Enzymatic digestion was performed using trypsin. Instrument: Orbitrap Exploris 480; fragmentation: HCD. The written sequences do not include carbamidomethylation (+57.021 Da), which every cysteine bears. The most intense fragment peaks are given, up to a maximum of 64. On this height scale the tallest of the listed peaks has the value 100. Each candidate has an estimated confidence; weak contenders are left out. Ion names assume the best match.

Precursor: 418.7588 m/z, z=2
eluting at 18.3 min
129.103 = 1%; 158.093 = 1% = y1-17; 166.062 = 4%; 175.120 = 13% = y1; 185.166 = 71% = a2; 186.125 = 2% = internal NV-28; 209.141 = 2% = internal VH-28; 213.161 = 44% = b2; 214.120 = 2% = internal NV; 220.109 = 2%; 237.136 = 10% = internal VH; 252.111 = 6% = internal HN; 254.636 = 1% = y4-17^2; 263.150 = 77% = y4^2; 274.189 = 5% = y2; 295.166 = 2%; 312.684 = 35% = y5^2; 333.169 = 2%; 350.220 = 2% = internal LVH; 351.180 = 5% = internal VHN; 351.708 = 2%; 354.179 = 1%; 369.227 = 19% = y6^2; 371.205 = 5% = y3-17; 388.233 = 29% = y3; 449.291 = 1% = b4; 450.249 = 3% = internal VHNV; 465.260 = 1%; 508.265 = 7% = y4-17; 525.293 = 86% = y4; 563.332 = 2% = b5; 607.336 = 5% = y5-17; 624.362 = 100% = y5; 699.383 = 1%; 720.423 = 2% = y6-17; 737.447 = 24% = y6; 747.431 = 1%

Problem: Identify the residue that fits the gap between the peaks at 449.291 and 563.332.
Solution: Measured gap 114.041 versus residue mass 114.043: a match to asparagine (N).

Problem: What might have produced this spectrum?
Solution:
  VLVHNVR: confident, 99%

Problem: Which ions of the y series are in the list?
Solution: y1, y2, y3, y4, y5 and y6.

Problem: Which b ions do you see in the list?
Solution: b2, b4 and b5.

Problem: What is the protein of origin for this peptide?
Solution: 60S ribosomal protein L32 (LOC113505587, A0A7E5WVI9), residues 76 to 82.